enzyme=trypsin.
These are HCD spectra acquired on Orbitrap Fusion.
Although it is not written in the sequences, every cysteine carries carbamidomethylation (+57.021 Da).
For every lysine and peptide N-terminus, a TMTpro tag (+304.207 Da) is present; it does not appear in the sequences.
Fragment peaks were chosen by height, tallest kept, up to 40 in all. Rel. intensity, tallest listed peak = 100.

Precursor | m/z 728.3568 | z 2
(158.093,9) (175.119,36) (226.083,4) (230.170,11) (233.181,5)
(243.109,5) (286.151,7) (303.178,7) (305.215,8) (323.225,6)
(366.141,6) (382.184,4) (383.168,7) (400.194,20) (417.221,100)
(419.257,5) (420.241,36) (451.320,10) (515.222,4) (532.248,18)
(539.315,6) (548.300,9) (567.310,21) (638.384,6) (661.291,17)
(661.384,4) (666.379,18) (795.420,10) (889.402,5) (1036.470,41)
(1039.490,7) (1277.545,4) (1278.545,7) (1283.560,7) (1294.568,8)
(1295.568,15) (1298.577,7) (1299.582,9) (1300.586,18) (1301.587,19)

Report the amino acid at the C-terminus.
R (arginine).

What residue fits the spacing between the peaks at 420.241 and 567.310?
Delta = 147.069; match: phenylalanine (F) (residue mass 147.068).

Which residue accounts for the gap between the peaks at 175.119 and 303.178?
A difference of 128.059 is observed; it matches glutamine (Q), residue mass 128.059.

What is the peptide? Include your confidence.
- DFVEEDNQR (prob. 0.99)

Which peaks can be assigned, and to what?
y1	175.12
y2	303.18
y3	417.22
y4	532.25
y5	661.29
y7	889.40
y8	1036.47
b1	420.24
b2	567.31
b3	666.38
b4	795.42
b6	1039.49
y1-NH3	158.09
y2-NH3	286.15
y3-NH3	400.19
y4-NH3	515.22
a2	539.32
a3	638.38
int. NQ	243.11
tag ion	305.22

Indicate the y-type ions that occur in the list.
y1, y2, y3, y4, y5, y7 and y8.

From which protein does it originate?
Ubiquitin carboxyl-terminal hydrolase 25 (Usp25, A0A8I5ZPF8), residues 688 to 696.

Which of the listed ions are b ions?
b1, b2, b3, b4 and b6.

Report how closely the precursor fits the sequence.
The calculated m/z comes out at 728.3554, for an error of +1.9 ppm.